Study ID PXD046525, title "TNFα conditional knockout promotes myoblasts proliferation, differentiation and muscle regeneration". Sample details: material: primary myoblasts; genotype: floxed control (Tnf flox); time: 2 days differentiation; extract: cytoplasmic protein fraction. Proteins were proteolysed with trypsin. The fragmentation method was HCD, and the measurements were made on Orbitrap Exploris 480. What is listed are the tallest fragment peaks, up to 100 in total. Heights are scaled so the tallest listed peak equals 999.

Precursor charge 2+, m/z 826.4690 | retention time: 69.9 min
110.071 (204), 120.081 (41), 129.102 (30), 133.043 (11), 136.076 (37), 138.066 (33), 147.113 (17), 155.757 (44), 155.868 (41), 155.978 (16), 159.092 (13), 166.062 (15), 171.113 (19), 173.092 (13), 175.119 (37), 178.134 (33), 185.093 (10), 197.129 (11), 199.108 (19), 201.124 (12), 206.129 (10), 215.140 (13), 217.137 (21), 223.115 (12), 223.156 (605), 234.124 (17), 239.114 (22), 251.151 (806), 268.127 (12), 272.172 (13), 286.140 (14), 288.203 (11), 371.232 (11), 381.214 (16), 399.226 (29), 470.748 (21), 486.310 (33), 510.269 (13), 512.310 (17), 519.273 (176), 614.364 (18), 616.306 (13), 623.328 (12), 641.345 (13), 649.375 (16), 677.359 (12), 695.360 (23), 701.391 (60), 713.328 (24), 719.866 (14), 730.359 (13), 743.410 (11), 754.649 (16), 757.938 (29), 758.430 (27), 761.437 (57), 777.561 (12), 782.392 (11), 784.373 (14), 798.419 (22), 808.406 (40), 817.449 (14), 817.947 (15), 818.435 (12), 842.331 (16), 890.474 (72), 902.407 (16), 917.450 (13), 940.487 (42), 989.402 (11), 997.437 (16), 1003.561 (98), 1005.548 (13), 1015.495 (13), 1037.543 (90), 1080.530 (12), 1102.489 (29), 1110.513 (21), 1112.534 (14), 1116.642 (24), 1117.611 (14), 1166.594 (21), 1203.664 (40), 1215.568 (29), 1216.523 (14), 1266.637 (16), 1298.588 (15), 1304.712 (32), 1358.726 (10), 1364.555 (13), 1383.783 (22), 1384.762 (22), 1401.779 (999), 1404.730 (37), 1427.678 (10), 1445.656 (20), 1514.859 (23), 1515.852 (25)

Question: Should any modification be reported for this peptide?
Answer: The answer is no.

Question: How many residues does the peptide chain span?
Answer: 14 residues in total.

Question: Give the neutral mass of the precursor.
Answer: 1650.923 Da, from (m/z − 1.00728) × 2.

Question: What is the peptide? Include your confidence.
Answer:
- HLPTSIIEFQPTLR | 0.90

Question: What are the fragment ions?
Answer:
- y1, 175.12
- y2, 288.20
- y4, 486.31
- y5, 614.36
- y6, 761.44
- y7, 890.47
- y8, 1003.56
- y9, 1116.64
- y10, 1203.66
- y11, 1304.71
- y12, 1401.78
- y12++, 701.39
- y13, 1514.86
- y13++, 757.94
- b2, 251.15
- b6, 649.38
- y12-NH3, 1384.76
- b11-H2O++, 623.33
- a2, 223.16
- precursor-H2O++, 817.45
- precursor-NH3++, 817.95
- int. PT-CO, 171.11
- int. TL-H2O, 197.13
- int. PT, 199.11
- int. SI, 201.12
- int. TL, 215.14
- int. PTS-H2O, 268.13
- int. PTS, 286.14
- int. LPTS, 399.23
- int. PTSII, 512.31
- immonium H, 110.07
- immonium F, 120.08
- y13 isotope, 1515.85

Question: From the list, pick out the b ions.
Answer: b2 and b6.

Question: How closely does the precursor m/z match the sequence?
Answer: The theoretical value, m/z 826.4619, yields a relative error of +8.5 ppm.

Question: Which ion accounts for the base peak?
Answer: At m/z 1401.779: y12, corresponding to the last 12 residues (PTSIIEFQPTLR), charge 1+.

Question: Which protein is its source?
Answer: Conserved oligomeric Golgi complex subunit 1 (Cog1, Q9Z160), residues 322 to 335; it is shared, with other genes numbering 1.